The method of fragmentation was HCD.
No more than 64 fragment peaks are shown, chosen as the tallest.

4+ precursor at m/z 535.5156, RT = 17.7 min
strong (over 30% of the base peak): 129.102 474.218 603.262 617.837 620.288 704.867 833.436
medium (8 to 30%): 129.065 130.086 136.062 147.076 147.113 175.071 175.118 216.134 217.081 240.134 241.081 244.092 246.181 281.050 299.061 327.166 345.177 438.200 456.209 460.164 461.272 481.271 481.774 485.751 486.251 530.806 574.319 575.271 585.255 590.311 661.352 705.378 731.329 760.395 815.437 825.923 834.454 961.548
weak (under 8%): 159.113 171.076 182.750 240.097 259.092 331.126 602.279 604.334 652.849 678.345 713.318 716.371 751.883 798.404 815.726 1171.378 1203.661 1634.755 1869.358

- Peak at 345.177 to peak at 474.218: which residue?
  A difference of 129.041 is observed; it matches glutamate (E), residue mass 129.043.

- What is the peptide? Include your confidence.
  KSEEEQSSSSVKKDETNVK, 99%

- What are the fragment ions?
  129.102 → y1-H2O
130.086 → y1-NH3
147.076 → int(SS-CO)
147.113 → y1
175.071 → int(SS)
216.134 → b2
217.081 → int(SE)
241.081 → int(EE-H2O)
246.181 → y2
259.092 → int(EE)
327.166 → b3-H2O
345.177 → b3
456.209 → b4-H2O
460.164 → int(DETN)
461.272 → y4
474.218 → b4
481.271 → y8(2+)
481.774 → y8(2+) M+1
530.806 → y9(2+)
574.319 → y10(2+)
575.271 → a5
585.255 → b5-H2O
590.311 → y5
603.262 → b5
617.837 → y11(2+)
661.352 → y12(2+)
704.867 → y13(2+)
713.318 → b6-H2O
731.329 → b6
833.436 → y7